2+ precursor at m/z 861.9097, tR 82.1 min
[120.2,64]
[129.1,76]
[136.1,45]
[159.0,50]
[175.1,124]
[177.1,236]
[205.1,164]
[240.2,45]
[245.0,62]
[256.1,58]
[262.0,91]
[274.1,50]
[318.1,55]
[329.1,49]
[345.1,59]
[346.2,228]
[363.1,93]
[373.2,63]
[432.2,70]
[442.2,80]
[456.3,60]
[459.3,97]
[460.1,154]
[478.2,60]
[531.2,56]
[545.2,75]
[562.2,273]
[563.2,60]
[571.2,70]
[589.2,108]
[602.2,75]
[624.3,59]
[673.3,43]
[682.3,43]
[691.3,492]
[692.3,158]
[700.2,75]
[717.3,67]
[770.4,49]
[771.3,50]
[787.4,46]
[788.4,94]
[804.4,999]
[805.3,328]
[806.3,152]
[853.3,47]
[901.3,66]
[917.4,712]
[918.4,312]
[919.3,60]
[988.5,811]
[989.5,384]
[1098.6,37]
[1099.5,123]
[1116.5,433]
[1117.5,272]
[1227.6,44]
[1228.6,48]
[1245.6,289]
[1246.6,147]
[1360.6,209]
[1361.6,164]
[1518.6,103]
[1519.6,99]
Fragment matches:
y1 +R: 175.1
y3 +GN: 346.2
y4 +L: 459.3
y5 +C: 562.2
y6 +E: 691.3
y7 +I: 804.4
y8 +I: 917.4
y9 +A: 988.5
y10 +Q: 1116.5
y11 +E: 1245.6
y12 +D: 1360.6
y14 +GT: 1518.6
b2 +GF: 205.1
b3 +G: 262.0
b4 +T: 363.1
b5 +D: 478.2
b9: 919.3
y3-NH3: 329.1
y4-NH3: 442.2
y5-NH3: 545.2
y6-H2O: 673.3
y7-NH3: 787.4
y10-H2O: 1098.6
y10-NH3: 1099.5
y11-H2O: 1227.6
y11-NH3: 1228.6
b3-NH3: 245.0
b4-H2O: 345.1
b5-H2O: 460.1
b6-H2O: 589.2
b7-H2O: 717.3
b8-H2O: 788.4
b9-H2O: 901.3
a2: 177.1
immonium F: 120.2
y5 M+1: 563.2
y6 M+1: 692.3
y7 M+1: 805.3
y8 M+1: 918.4
y9 M+1: 989.5
y10 M+1: 1117.5
y11 M+1: 1246.6
y12 M+1: 1361.6
y14 M+1: 1519.6
Best match: GFGTDEQAIIECLGNR, secure
Monoisotopic mass: 1721.8043 Da | Mass error: +0.3 ppm | Bonds covered: 13 of 15 | Protein: Annexin (anxa11.S, Q641H0) | Protein positions: 212-227 | Precursor neutral mass: 1721.805 Da | Residues whose order the peaks leave open: G1-F2, G14-N15

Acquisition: Derived from Xenopus laevis. Streptavidin beads carrying biotinylated H3.3 tail peptides incubated with interphase or mitotic egg extracts, washed, on-bead trypsin/LysC digestion, C18 StageTip desalting; RSLCnano nanoLC coupled to an Orbitrap Fusion Tribrid; Sequest HF search (Proteome Discoverer). Sample conditions: material: egg extract; extract: biotinylated H3.3 N-terminal tail peptide pull-down, streptavidin beads. Proteolysis was carried out with trypsin. Ions fragmented via HCD. Fragments were measured at unit resolution, so match them within 0.5 m/z.